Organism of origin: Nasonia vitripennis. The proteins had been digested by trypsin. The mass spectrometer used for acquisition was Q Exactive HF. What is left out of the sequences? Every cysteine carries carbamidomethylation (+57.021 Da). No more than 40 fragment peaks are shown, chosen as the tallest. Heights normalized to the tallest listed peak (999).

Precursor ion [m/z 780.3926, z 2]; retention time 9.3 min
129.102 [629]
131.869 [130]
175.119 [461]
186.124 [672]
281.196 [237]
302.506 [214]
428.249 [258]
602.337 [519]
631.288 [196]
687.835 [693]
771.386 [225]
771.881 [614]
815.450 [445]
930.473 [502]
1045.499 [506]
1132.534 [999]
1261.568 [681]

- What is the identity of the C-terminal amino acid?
  Arginine [R].

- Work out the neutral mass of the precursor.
  Evaluating 2 × (m/z − 1.00728) gives 1558.771 Da.

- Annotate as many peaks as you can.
  175.119 → y_1 +R
602.337 → y_5
815.450 → y_7 +NV
930.473 → y_8 +D
1045.499 → y_9 +D
1132.534 → y_10 +S
1261.568 → y_11 +E
631.288 → y_11(2+)
687.835 → y_12(2+) +L
186.124 → b_2 +GK
428.249 → b_4 +LE
281.196 → b_3-H2O
771.386 → precursor-H2O(2+)
771.881 → precursor-NH3(2+)

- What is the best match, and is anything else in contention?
  1. GKLESDDNVGQNKR: 0.99